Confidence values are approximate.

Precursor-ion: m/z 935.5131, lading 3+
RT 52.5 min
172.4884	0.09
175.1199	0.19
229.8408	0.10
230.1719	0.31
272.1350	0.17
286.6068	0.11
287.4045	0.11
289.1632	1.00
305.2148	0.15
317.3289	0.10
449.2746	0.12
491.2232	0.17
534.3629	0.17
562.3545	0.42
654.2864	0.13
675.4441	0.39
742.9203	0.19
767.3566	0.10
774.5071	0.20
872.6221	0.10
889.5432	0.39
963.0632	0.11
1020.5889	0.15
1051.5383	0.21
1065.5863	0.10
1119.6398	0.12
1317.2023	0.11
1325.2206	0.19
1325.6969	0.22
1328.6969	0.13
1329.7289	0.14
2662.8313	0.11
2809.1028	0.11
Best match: [TMTpro]-GSLIVDMVSDK[TMTpro]GNLIYSDNR
Confidence in the match: 0.99
Formula: C109[13C]14H204N28[15N]4O39S
Cleavages seen: 12 of 19
From protein: Glutamate receptor ionotropic, NMDA 2A (Grin2a, P35436)
Organism: Mus musculus
Measured neutral mass: 2803.517 Da
Order not fixed by the main ion series: G1-S2, S9-L14, S17-D18
What each peak is:
y(1)	175.1199
y(2)-NH3	272.1350
y(2)	289.1632
cleaved tag	305.2148
b(2)	449.2746
y(4)	491.2232
a(3)	534.3629
b(3)	562.3545
y(5)	654.2864
b(4)	675.4441
y(6)	767.3566
b(5)	774.5071
b(6)	889.5432
b(7)	1020.5889
b(8)	1119.6398

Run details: Sample organism: Mus musculus. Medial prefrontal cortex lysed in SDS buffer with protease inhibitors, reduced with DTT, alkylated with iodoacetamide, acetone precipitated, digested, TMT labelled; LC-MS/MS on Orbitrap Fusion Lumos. Experimental condition: material: medial prefrontal cortex. The protease here was trypsin. What were the spectra measured on? Orbitrap Fusion Lumos.